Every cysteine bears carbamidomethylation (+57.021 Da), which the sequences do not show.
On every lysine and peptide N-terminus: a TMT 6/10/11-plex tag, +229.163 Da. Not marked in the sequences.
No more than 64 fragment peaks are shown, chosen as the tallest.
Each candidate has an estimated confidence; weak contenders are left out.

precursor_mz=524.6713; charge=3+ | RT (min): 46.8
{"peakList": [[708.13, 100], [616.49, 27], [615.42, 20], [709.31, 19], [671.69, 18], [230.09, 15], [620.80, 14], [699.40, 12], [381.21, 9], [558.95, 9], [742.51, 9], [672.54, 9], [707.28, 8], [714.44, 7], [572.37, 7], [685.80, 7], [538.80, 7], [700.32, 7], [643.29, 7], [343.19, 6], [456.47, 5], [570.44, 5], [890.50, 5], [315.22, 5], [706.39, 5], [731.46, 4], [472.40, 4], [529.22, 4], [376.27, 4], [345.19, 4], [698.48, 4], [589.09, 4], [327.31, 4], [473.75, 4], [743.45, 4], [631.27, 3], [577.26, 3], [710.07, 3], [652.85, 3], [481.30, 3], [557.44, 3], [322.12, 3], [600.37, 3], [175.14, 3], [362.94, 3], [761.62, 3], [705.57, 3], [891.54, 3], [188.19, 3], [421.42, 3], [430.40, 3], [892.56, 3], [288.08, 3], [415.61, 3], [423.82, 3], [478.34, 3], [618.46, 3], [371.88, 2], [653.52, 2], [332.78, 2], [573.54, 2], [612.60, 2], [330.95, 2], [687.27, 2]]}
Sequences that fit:
1. LLNTAVAAGKR	near certain, 99%
Modifications: only the fixed ones; Molecular formula: C64[13C]8H128N18[15N]2O18; Monoisotopic mass: 1570.9925 Da; Precursor mass error: -0.2 ppm; Share of listed intensity explained: 23%; Backbone bonds with an ion: 7 of 10; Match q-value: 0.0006; Observed mass: 1570.992 Da; Residues the ladder does not order: A7-K10
Ions assigned: 175.14 -> y1; 731.46 -> y5; 558.95 -> y9(2+); 615.42 -> y10(2+); 343.19 -> b1; 456.47 -> b2; 570.44 -> b3; 671.69 -> b4; 742.51 -> b5; 699.40 -> b10(2+); 672.54 -> b4 13C; 743.45 -> b5 13C

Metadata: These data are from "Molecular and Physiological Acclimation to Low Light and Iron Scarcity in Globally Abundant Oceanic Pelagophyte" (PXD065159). Sample origin: Pelagomonas calceolata. Digestion protease: trypsin. Instrument used: LTQ Orbitrap Velos. Fragmentation used: CID. Fragments were measured at unit resolution, so match them within 0.5 m/z.